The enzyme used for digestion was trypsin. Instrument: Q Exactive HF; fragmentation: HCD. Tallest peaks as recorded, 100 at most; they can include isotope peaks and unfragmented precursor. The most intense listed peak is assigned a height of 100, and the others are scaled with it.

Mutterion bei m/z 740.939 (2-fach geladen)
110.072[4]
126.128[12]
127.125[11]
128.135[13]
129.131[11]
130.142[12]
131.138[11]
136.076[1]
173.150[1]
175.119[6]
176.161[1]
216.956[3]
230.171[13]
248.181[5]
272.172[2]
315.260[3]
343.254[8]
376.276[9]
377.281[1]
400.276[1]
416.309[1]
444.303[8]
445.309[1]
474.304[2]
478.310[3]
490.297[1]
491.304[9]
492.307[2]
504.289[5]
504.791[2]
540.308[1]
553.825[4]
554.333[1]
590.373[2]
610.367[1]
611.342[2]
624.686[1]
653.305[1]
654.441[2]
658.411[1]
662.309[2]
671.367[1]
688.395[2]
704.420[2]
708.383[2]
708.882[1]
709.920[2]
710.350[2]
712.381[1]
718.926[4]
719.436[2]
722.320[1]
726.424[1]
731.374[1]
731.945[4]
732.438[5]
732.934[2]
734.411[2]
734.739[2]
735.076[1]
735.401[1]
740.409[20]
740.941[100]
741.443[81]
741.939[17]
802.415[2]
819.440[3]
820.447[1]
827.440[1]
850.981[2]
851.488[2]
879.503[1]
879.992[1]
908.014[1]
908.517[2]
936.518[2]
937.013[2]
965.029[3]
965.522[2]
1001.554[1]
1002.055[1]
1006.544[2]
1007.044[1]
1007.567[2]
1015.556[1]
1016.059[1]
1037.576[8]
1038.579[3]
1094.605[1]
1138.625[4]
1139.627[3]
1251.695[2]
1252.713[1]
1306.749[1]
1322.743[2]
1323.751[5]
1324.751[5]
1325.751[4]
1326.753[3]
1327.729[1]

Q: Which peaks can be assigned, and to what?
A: 175.119 = y1 +R, 474.304 = y4 +VIS, 827.440 = y7 +SHE, 1037.576 = y9 +PL, 1138.625 = y10 +T, 343.254 = b1 +(tmt)-L, 444.303 = b2 +T, 654.441 = b4 +PL, 1007.567 = b7 +SHE, 504.289 = b7^2+, 553.825 = b8^2+ +V, 610.367 = b9^2+ +I, 1306.749 = b10 +S, 315.260 = a1, 416.309 = a2, 740.941 = parent^2+, 110.072 = immonium H, 230.171 = whole tag, 126.128 = reporter, 127.125 = reporter, 128.135 = reporter, 129.131 = reporter, 130.142 = reporter, 131.138 = reporter, 445.309 = b2 iso1, 504.791 = b7^2+ iso1, 741.443 = parent^2+ iso1, 741.939 = parent^2+ iso2, 1038.579 = y9 iso1, 1139.627 = y10 iso1

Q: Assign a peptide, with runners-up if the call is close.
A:
1. (tmt)-LTPLSHEVISR [99%]

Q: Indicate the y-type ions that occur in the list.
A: y1, y4, y7, y9 and y10.